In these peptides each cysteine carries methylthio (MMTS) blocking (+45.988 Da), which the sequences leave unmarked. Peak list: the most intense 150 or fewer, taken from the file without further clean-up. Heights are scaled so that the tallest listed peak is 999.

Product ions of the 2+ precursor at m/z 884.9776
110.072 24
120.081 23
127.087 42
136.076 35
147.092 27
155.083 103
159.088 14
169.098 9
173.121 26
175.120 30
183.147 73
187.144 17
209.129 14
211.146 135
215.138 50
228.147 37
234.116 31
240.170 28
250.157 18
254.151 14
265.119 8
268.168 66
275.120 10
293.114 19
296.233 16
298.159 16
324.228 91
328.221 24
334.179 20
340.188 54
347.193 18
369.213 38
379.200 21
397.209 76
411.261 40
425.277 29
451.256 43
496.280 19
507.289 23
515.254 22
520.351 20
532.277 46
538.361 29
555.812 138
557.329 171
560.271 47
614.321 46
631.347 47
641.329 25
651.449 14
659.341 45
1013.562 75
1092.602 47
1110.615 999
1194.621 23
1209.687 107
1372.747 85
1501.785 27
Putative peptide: GPLEYVPPAEVTVLER
Posterior probability: 0.90
Elemental formula: C81H129N19O25 | Mass error: -0.0 ppm | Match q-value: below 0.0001 | Protein: Major vault protein (MVP, Q5ZMI4) | Position in protein: 360-375
Peak labels: 127.087 = a2; 136.076 = immonium Y; 155.083 = b2; 169.098 = int. PA; 175.120 = y1; 211.146 = int. PL; 240.170 = a3; 250.157 = b3-H2O; 265.119 = int. EY-CO; 268.168 = b3; 293.114 = int. EY; 340.188 = int. PLE; 369.213 = a4; 379.200 = b4-H2O; 397.209 = b4; 507.289 = y9++; 532.277 = a5; 555.812 = y10++; 560.271 = b5; 631.347 = a6; 641.329 = b6-H2O; 659.341 = b6; 1013.562 = y9; 1092.602 = y10-H2O; 1110.615 = y10; 1209.687 = y11; 1372.747 = y12; 1501.785 = y13

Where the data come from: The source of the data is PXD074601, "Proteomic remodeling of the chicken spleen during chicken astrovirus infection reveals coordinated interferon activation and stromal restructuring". The sample under study is from Gallus gallus. Conditions of this sample: strain: specific-pathogen-free White Leghorn; material: spleen; time: 4 days post-infection. The enzyme used for digestion was trypsin. The peptides were measured on Q Exactive.